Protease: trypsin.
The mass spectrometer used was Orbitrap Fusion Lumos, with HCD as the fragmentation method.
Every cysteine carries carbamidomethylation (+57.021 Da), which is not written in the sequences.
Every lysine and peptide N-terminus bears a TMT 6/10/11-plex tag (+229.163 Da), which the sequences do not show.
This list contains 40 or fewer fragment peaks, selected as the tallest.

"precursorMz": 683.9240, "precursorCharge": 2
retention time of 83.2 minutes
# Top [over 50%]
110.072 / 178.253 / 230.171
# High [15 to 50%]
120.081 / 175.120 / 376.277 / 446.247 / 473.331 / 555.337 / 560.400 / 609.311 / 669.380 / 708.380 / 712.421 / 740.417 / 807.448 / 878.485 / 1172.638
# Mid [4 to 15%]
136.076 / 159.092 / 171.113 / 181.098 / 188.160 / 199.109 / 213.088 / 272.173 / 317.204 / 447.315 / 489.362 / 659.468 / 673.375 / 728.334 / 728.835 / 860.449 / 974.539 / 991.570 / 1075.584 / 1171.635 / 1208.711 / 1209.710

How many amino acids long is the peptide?
Length: 8 residues.

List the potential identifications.
SEYVVAIK (confident)

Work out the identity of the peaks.
ion	m/z
y1	376.277
y2	489.362
y3	560.400
y4	659.468
b1	317.204
b2	446.247
b3	609.311
b4	708.380
b5	807.448
b6	878.485
b7	991.570
immonium Y	136.076
whole tag	230.171

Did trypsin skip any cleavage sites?
Count: 0.